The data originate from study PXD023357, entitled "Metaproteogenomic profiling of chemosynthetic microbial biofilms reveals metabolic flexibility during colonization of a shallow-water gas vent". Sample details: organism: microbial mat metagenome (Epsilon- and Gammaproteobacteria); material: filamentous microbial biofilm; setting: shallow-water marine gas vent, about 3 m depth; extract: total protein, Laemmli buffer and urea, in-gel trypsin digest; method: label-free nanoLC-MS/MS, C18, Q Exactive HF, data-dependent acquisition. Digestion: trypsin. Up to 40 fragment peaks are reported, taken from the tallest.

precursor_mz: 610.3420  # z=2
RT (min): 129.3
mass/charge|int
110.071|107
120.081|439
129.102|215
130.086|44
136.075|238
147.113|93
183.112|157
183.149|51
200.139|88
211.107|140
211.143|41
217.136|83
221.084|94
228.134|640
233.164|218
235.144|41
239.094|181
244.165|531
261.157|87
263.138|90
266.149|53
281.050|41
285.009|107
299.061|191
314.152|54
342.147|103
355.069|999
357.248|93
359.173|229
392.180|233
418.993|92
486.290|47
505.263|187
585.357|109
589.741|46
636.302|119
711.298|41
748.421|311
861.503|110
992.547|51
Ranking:
  LNMIYVEIPK (confidence 99%)
Modified residues: none; Elemental formula: C57H94N12O15S; Measured neutral mass: 1218.669 Da; Stretches of unproven order: L1-N2
Peak assignments:
m/z 228.134: b2
m/z 244.165: y2
m/z 748.421: y6
m/z 136.075: immonium Y
m/z 392.180: int(YVE)
m/z 359.173: b3
m/z 129.102: y1-18
m/z 505.263: int(IYVE)
m/z 211.107: b2-17
m/z 861.503: y7
m/z 585.357: y5
m/z 342.147: b3-17
m/z 147.113: y1
m/z 357.248: y3
m/z 263.138: int(YV)
m/z 200.139: a2
m/z 992.547: y8
m/z 183.149: int(IP-28)
m/z 486.290: y4
m/z 130.086: y1-17
m/z 235.144: int(YV-28)
m/z 211.143: int(IP)